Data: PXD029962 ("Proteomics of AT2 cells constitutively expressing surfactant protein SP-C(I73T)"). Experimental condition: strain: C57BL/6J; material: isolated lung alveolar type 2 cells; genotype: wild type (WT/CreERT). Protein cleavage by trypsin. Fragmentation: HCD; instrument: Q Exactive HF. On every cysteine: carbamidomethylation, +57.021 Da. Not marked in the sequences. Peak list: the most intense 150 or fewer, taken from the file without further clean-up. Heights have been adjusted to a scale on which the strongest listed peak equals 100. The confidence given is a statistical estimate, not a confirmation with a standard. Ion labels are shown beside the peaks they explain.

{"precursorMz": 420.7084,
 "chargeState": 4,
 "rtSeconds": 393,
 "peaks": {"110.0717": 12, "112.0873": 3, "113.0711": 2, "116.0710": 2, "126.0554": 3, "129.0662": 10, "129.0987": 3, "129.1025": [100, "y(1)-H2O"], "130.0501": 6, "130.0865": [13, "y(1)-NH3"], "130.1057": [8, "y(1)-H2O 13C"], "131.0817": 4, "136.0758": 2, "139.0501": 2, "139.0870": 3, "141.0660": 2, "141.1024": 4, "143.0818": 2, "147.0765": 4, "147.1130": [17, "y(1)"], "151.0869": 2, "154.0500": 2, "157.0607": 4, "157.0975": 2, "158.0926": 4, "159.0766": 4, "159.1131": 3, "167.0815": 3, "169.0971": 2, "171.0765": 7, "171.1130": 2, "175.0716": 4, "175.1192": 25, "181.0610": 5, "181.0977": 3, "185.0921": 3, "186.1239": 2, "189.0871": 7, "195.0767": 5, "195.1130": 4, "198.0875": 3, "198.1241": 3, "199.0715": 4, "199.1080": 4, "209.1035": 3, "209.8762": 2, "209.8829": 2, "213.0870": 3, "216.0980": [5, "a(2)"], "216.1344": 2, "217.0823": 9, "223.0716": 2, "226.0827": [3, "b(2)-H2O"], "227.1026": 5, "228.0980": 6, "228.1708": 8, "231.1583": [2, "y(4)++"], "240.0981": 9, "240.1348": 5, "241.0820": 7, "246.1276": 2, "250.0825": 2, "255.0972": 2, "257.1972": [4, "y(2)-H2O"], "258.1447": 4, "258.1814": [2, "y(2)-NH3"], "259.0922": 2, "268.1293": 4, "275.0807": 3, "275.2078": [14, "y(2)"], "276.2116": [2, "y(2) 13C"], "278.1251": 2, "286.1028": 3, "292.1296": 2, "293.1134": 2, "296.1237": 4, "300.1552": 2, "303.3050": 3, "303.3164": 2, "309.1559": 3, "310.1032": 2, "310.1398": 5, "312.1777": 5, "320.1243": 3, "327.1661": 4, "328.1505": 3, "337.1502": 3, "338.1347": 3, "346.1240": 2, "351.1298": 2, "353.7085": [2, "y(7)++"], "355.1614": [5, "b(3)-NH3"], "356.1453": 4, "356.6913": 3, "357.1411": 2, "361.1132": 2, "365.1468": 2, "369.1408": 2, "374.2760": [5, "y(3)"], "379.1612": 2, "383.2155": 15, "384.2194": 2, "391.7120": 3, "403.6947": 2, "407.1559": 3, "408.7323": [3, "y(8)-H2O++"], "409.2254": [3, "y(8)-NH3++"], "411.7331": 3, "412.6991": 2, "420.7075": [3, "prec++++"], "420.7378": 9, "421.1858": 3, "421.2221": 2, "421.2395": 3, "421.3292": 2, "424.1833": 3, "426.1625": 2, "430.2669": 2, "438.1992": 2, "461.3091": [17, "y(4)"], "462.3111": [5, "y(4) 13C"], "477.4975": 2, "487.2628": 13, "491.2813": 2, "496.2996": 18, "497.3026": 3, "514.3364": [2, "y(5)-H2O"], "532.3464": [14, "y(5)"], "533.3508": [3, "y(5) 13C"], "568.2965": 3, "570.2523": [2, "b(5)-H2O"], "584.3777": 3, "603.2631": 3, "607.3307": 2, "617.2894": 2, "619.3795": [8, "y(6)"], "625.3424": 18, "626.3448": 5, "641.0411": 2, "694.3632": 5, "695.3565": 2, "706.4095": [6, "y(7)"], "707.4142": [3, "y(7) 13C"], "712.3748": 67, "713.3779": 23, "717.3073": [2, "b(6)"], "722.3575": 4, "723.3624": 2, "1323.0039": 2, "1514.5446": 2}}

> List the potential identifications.
NEKSEEEQSSASVKK (confidence 99%)

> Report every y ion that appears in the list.
y1, y2, y3, y4, y5, y6 and y7.

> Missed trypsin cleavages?
The peptide has 2, after K3 and K14.